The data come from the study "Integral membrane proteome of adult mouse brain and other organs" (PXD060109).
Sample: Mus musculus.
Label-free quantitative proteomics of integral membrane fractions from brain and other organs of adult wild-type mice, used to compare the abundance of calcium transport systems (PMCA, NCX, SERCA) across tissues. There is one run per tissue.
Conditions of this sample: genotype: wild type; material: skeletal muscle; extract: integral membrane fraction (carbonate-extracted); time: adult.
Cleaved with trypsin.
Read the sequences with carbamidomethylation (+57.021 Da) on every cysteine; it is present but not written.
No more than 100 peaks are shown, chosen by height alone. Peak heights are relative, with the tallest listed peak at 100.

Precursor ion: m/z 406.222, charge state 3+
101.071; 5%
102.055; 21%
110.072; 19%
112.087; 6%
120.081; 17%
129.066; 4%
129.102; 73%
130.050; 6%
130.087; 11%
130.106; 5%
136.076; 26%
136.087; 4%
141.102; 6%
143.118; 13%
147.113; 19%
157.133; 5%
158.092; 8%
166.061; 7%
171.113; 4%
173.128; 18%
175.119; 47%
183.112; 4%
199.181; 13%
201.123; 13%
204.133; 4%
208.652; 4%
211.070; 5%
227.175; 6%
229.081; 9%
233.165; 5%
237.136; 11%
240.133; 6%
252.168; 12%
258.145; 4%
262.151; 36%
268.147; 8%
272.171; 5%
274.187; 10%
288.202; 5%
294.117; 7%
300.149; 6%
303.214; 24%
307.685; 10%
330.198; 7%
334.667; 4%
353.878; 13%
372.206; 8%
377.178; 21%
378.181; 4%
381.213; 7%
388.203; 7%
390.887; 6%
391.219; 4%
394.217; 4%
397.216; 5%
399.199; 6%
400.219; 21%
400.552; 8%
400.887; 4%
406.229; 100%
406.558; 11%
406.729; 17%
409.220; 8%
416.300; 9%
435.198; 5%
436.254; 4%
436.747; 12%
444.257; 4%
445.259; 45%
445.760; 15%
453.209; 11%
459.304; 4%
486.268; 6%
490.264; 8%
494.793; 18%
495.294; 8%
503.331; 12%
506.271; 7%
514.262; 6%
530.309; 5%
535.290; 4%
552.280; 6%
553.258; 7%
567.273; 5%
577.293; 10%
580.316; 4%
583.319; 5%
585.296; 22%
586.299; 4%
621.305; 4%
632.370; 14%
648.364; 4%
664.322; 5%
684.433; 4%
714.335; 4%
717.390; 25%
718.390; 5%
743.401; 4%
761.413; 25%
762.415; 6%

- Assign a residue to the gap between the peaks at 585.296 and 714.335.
  The match is glutamate (E): gap 129.039, residue mass 129.043.

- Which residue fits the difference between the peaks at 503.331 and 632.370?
  Spacing 129.039 -> glutamate (E), residue mass 129.043.

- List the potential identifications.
  (fo)-EAVKEESIKR [0.85]; or something unlisted [0.15]

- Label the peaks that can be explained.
  175.119 y1 +R, 303.214 y2 +K, 416.300 y3 +I, 208.652 y3++, 503.331 y4 +S, 252.168 y4++, 632.370 y5 +E, 761.413 y6 +E, 381.213 y6++, 445.259 y7++ +K, 494.793 y8++ +V, 330.198 y8+++, 530.309 y9++ +A, 353.878 y9+++, 229.081 b2 +(fo)-EA, 585.296 b5 +VKE, 714.335 b6 +E, 158.092 y1-NH3, 307.685 y5-H2O++, 743.401 y6-H2O, 372.206 y6-H2O++, 436.254 y7-H2O++, 436.747 y7-NH3++, 211.070 b2-H2O, 567.273 b5-H2O, 130.050 a1, 300.149 a3, 400.219 parent-H2O+++, 102.055 imm. E, 112.087 imm. R-NH3, 400.552 parent-H2O+++ 13C, 400.887 parent-H2O+++ 13C2, 445.760 y7++ 13C, 495.294 y8++ 13C, 586.299 b5 13C, 762.415 y6 13C